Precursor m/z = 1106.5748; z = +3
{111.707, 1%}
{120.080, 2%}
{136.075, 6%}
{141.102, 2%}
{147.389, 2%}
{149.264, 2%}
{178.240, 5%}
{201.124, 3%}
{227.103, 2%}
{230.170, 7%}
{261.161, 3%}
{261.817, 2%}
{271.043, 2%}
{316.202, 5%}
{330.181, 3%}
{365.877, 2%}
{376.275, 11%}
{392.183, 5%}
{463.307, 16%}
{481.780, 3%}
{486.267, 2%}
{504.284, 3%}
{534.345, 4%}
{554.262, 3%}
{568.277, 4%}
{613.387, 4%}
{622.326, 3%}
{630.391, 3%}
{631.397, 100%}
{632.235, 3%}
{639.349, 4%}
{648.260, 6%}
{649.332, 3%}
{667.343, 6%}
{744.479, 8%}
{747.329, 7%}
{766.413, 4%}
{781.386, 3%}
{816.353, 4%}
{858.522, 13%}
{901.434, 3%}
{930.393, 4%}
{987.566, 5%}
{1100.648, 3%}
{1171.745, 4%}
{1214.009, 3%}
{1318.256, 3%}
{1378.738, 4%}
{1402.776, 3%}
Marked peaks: 376.275: y1 +K(+229.16) | 463.307: y2 +S | 534.345: y3 +A | 631.397: y4 +P | 316.202: y4^2 | 744.479: y5 +L | 858.522: y6 +N | 987.566: y7 +E | 1100.648: y8 +L | 1378.738: y10 +YD | 554.262: b5 | 667.343: b6 +L | 766.413: b7 +V | 613.387: y4-H2O | 649.332: b6-H2O | 639.349: a6 | 201.124: internal SL | 227.103: internal PE | 261.161: internal FL | 392.183: internal LYD | 648.260: internal PESGYN | 120.080: imm(F) | 136.075: imm(Y) | 230.170: whole tag
Sequence: VYGSFLVNPESGYNVSLLYDLENLPASK(+229.16)
Match confidence: 90%
Chemical formula: C150[13C]4H234N33[15N]O47 | Theoretical neutral mass: 3316.7070 Da | Mass error: -1.3 ppm | Bonds covered: 12 of 27 | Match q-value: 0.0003 | Organism: Felis catus | Residues the ladder does not order: V1-F5, N8-L18, Y19-D20

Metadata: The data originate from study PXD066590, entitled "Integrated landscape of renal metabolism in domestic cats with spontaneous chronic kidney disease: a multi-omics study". The biological source of the sample is Felis catus. Sample details: material: kidney medulla. Enzyme: trypsin. The mass spectrometer used for acquisition was Orbitrap Fusion Lumos.